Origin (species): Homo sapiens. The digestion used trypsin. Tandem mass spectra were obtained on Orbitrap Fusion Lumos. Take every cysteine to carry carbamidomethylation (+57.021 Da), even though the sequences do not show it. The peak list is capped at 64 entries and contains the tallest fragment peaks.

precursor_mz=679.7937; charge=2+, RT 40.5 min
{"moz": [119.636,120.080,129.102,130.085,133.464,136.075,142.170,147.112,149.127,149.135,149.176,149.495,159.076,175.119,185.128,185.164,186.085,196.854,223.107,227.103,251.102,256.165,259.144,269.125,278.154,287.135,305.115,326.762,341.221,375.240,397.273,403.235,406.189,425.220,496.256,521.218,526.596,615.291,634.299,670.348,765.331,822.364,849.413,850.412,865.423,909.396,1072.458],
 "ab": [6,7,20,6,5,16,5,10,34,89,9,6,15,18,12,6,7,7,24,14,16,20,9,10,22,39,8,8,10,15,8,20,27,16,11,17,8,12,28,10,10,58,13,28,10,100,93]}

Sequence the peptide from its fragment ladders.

With a charge of 2+, the precursor at m/z 679.7937 amounts to 1357.573 Da as a neutral molecule.

y series read C-terminus first; origin at water plus a proton (19.018):
y1 175.119: +156.101 = R
y3 406.189: +231.070 = possibly A + C(+57.02) (order not shown)
y4 521.218: +115.029 = D
y5 634.299: +113.081 = L/I
y6 765.331: +131.032 = M
y7 822.364: +57.033 = G
y8 909.396: +87.032 = S
y9 1072.458: +163.062 = Y
Interval from the last y ion to the full peptide (MH+): 286.12 = a gap (residues unknown)

Starting from a proton (1.007), the b series reads from the N-terminus:
b2 159.076: +158.069 = possibly A + S, or G + T (order not shown)
b3 287.135: +128.059 = Q

Partial sequence: {158.069}QYSGMLD{231.070}R. Mass does not tell L from I, so L stands for either.

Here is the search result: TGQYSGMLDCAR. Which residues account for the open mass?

158.069 = TG (calculated 158.069)
231.070 = C(cam)A (calculated 231.068)
Whole peptide: calculated 1357.575 Da, measured 1357.573.

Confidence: secure
Peak assignments:
  136.08 immonium Y
  159.08 b2
  175.12 y1
  223.11 YS-CO internal
  251.10 YS internal
  259.14 a3
  269.13 b3-H2O
  287.14 b3
  406.19 y3
  521.22 y4
  634.30 y5
  765.33 y6
  822.36 y7
  909.40 y8
  1072.46 y9